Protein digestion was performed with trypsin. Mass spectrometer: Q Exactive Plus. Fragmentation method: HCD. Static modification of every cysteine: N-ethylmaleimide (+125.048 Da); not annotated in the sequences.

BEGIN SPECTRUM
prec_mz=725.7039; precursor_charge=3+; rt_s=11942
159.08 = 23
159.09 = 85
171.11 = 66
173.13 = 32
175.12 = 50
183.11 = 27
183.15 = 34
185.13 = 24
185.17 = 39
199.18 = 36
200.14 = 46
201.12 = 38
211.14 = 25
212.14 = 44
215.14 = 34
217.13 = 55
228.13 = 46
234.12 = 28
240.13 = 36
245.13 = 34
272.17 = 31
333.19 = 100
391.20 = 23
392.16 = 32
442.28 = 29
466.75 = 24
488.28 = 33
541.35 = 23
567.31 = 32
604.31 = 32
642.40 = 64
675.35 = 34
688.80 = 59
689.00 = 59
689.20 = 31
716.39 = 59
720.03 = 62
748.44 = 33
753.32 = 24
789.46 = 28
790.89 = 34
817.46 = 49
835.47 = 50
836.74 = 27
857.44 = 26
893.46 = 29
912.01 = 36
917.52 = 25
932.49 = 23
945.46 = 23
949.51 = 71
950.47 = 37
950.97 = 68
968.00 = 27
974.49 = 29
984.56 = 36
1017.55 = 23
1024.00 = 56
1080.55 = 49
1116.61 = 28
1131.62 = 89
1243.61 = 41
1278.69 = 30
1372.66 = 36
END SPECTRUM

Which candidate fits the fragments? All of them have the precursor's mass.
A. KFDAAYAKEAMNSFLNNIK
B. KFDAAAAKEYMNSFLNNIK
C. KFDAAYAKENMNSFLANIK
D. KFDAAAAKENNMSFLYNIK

Best fit: B

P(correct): 99%
Peak identities: 391.20 [b_3], 466.75 [b_9^2], 488.28 [y_4], 604.31 [b_6], 675.35 [b_7], 720.03 [parent-NH3^3], 748.44 [y_6], 817.46 [y_7-H2O], 835.47 [y_7], 857.44 [y_15^2], 932.49 [b_9], 949.51 [y_8], 950.47 [y_17^2], 950.97 [y_17^2+i], 1024.00 [y_18^2], 1080.55 [y_9], 1243.61 [y_10], 1372.66 [y_11]